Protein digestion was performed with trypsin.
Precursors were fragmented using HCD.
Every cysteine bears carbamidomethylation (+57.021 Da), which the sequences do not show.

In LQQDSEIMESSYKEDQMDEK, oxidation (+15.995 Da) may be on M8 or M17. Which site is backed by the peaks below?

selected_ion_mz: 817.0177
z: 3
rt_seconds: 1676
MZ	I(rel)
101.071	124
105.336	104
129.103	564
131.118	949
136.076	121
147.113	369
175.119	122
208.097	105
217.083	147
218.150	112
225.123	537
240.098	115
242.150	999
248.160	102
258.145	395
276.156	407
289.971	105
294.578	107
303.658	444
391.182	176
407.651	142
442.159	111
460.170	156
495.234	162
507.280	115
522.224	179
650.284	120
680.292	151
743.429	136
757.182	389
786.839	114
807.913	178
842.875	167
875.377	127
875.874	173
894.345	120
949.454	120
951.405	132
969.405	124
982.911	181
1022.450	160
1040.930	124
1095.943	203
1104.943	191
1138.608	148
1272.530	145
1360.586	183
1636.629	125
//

LQQDSEIM[Oxidation]ESSYKEDQMDEK, with M8 as the site. The assignment to M8 agrees with y(4) at 522.224, b(14) 2+ at 842.875 and y(8) at 1022.450, while the assignment to M17 does not.

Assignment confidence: 99%
Peak identities:
101.071: imm Q
129.103: y(1)-H2O
136.076: imm Y
147.113: y(1)
217.083: int(SE)
225.123: b(2)-NH3
242.150: b(2)
258.145: y(2)-H2O
276.156: y(2)
391.182: y(3)
460.170: int(QDSE)
522.224: y(4)
650.284: y(5)
680.292: y(11) 2+
842.875: b(14) 2+
894.345: y(7)
982.911: y(16) 2+
1022.450: y(8)
1095.943: y(18)-NH3 2+